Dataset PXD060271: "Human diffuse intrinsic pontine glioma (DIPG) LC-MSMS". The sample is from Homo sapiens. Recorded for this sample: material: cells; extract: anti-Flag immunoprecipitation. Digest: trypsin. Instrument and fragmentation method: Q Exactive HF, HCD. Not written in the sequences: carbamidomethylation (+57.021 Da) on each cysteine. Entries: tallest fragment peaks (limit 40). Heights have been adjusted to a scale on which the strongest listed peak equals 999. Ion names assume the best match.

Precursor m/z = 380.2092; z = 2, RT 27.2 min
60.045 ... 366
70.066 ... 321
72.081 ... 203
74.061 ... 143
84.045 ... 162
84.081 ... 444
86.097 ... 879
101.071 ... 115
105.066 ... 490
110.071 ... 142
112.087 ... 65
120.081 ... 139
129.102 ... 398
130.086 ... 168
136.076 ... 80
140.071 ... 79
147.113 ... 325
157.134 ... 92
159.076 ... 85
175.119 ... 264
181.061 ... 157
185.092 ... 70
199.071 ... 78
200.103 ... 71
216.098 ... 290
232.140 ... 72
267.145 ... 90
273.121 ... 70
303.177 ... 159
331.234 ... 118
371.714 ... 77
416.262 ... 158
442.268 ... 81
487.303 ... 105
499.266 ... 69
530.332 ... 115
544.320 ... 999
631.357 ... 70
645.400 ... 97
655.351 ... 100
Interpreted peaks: 544.320 [y6+], 86.097 [imm. L/I], 60.045 [a1+], 216.098 [b2+], 175.119 [y1+], 84.045 [imm. Q-NH3], 303.177 [y3+], 416.262 [y4+], 101.071 [imm. Q], 487.303 [y5+], 655.351 [y7-NH3+], 199.071 [b2-NH3+], 232.140 [y2+], 273.121 [b3+], 112.087 [imm. R-NH3]
What it could be:
- SQGALAGR (very strong)
Monoisotopic mass: 758.4035 Da
Mass error: +0.5 ppm
Intensity explained: 49%
Bond coverage: 6 of 7
Protein: Receptor expression-enhancing protein 4 (REEP4, Q9H6H4)
Order not shown by the fragments: S1-Q2